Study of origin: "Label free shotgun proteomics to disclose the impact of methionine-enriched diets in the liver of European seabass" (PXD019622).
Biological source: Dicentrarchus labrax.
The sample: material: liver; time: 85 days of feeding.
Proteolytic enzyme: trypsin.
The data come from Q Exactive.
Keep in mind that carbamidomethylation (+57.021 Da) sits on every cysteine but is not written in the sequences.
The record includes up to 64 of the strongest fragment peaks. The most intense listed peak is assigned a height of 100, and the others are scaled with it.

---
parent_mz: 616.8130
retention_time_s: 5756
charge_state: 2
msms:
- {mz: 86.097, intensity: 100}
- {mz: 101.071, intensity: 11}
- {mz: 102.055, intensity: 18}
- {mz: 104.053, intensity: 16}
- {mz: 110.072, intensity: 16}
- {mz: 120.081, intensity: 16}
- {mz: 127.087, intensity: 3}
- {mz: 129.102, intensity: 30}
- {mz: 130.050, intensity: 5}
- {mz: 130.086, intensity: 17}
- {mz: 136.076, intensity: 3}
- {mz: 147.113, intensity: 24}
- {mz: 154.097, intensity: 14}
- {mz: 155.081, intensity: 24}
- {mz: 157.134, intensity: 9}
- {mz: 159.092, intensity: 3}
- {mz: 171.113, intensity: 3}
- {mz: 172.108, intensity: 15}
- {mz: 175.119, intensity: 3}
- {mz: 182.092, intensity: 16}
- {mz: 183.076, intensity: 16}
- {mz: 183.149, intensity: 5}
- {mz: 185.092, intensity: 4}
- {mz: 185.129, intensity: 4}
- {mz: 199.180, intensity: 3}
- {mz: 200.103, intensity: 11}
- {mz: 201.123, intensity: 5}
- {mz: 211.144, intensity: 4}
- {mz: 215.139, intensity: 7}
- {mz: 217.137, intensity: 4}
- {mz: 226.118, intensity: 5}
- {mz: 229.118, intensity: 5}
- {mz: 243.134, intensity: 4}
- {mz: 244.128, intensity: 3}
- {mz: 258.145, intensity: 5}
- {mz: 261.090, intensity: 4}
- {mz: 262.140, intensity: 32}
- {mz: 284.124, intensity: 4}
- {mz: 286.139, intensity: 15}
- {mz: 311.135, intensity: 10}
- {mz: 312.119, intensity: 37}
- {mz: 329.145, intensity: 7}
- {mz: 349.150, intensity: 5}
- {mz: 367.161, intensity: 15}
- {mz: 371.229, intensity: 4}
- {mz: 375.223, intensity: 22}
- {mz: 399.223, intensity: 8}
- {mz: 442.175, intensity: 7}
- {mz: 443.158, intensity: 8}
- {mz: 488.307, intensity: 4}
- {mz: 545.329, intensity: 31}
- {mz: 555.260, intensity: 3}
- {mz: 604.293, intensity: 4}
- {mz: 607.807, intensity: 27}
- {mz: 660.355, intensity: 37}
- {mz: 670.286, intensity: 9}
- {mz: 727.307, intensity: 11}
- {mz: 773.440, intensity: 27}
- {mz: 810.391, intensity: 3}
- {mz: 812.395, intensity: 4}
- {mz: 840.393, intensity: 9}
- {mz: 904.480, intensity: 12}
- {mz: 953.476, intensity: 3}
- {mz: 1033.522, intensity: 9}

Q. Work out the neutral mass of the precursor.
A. Neutral mass: 1231.611 Da; formula: (m/z − 1.00728) × 2.

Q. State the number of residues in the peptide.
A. Length: 11 residues.

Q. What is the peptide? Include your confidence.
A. QAEMLDGLLDK - very strong

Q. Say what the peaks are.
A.
imm(L/I): 86.10
b3-NH3: 312.12
y6: 660.36
y2: 262.14
y5: 545.33
y1-H2O: 129.10
y7: 773.44
precursor-H2O^2: 607.81
y1: 147.11
y3: 375.22
imm(E): 102.06
y1-NH3: 130.09
b2-NH3: 183.08
b2-H2O: 182.09
imm(M): 104.05
a2: 172.11
internal LDG: 286.14
y8: 904.48
b7-H2O: 727.31
b2: 200.10
a1: 101.07
b3-H2O: 311.14
y9: 1033.52
b8-H2O: 840.39
b6-H2O: 670.29
internal LDGL: 399.22
b4-NH3: 443.16
b3: 329.15
b4-H2O: 442.18
internal LD-CO: 201.12
internal LD: 229.12
y4: 488.31
internal EM: 261.09
y2-H2O: 244.13
internal GL: 171.11
b5-H2O: 555.26
b9-H2O: 953.48

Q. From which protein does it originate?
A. Adenylate kinase 2, mitochondrial (AK2, A0A8C4GWE1), residues 109 to 119.